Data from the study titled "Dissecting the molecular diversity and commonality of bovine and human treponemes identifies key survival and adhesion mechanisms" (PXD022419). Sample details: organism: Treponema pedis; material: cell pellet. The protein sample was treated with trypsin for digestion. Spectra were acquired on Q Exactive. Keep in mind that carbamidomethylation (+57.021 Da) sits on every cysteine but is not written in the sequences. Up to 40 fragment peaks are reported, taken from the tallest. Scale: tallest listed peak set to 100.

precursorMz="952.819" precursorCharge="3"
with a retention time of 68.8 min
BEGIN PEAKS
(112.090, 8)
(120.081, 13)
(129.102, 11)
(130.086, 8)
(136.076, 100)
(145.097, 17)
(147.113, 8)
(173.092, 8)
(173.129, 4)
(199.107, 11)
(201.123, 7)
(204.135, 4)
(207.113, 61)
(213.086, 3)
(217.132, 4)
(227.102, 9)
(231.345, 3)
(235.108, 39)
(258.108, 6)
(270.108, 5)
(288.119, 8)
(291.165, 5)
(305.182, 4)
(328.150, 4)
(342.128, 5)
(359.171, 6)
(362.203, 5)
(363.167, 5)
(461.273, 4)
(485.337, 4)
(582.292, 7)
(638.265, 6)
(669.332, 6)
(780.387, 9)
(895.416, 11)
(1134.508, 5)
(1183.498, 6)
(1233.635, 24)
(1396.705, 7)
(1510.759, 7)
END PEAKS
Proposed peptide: TADPETASLVTNFIYPLKN[+0.9840]GFDVASGK (90%)
Modified residues: deamidation on N19; Formula: C129H198N30O43; Intensity explained: 63%; Bonds covered: 11 of 26; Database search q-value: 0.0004; Protein: Oligopeptide ABC transporter substrate-bindingprotein (TPE_2092, S6A4N0); Residues: 120-146; Observed mass: 2855.435 Da; Residues whose order the peaks leave open: T1-A2, P4-I14, P16-K18, G20-D22
Fragment annotation: y1 = 147.113; y2 = 204.135; y3 = 291.165; y4 = 362.203; y5 = 461.273; y8 = 780.387; y9 = 895.416; y12 = 1233.635; y13 = 1396.705; b2 = 173.092; b3 = 288.119; y1-H2O = 129.102; y1-NH3 = 130.086; b3-H2O = 270.108; a2 = 145.097; SL-CO internal = 173.129; PE-CO internal = 199.107; SL internal = 201.123; DP internal = 213.086; PE internal = 227.102; PET internal = 328.150; DPE internal = 342.128; TNF internal = 363.167; F immonium = 120.081; Y immonium = 136.076